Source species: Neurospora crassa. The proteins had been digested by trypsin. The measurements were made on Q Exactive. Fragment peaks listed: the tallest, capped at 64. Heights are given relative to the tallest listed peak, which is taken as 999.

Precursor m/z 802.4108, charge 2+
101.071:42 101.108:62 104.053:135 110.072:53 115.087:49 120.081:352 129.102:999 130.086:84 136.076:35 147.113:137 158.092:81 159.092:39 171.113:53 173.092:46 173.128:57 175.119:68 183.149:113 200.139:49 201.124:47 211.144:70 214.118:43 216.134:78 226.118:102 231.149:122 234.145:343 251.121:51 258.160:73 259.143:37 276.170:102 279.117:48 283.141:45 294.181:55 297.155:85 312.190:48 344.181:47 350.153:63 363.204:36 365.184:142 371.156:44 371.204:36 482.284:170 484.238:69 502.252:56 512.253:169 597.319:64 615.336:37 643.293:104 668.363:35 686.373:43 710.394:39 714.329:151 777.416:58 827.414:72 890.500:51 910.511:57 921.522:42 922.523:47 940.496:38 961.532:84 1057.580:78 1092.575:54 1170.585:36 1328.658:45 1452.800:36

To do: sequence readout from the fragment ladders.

Taking the precursor at m/z 802.4108 with its charge of 2+, we get a neutral mass of 1602.807 Da.

y series, read from the C-terminus, beginning at water plus a proton (19.018):
y1 147.113: +128.095 = K
y2 234.145: +87.032 = S
y3 365.184: +131.039 = M
y4 512.253: +147.069 = F
y5 643.293: +131.040 = M
y6 714.329: +71.036 = A
y7 827.414: +113.085 = L/I
y8 940.496: +113.082 = L/I
y10 1170.585: +230.089 = maybe E + T, or M + V; order not shown
y12 1328.658: +158.073 = maybe A + S, or G + T; order not shown
From the last y ion to the intact peptide (MH+): 275.16 = maybe F + K; order not shown

b series, read from the N-terminus, starting from a proton (1.007):
b2 276.170: +275.163 = maybe F + K; order not shown
b3 363.204: +87.034 = S
b(n) 777.416: +414.212 = a gap, not read here
b(n) 890.500: +113.084 = L/I
b(n) 961.532: +71.032 = A
b(n) 1092.575: +131.043 = M

Given the precursor mass, the b ion at 363.204 and the y ion at 1170.585 break bonds that are 71.03 apart: A

Combined: {275.163}SA{230.089}LLAMFMSK. These steps give only the mass of each gap. I and L are not distinguished.

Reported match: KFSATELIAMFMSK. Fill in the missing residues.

- KF: calculated 275.163, observed 275.163
- TE: calculated 230.090, observed 230.089
Total: 1602.815 Da calculated, 1602.807 Da from the precursor.

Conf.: confident, 99%
Marked peaks:
mz,ion
129.102,y1-H2O
120.081,F immonium
234.145,y2
512.253,y4
714.329,y6
365.184,y3
147.113,y1
104.053,M immonium
643.293,y5
276.170,b2
130.086,y1-NH3
961.532,b9
216.134,y2-H2O
258.160,b2-H2O
827.414,y7
350.153,int AMF
101.108,a1
777.416,b7
1092.575,b10
890.500,b8
251.121,int MF-CO
279.117,int MF
344.181,int TEL
173.092,int AT
1328.658,y12
940.496,y8
259.143,b2-NH3
1170.585,y10
363.204,b3